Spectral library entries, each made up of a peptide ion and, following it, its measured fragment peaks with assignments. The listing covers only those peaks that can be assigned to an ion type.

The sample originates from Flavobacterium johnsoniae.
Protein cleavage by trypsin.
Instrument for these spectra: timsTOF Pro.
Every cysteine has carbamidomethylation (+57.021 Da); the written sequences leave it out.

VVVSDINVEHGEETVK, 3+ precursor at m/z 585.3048
284.124 39 int. VSD-H2O
302.134 27 int. VSD
347.232 21 y3
430.194 28 int. SDIN
464.723 25 y8^2
662.336 168 y6
769.875 108 y14-NH3^2
799.392 215 y7
910.425 32 y8-H2O
928.438 283 y8
1027.508 103 y9
1141.550 251 y10
1254.633 167 y11
1369.668 175 y12
1456.696 558 y13
1555.756 999 y14
1654.815 292 y15
Confidence: 0.99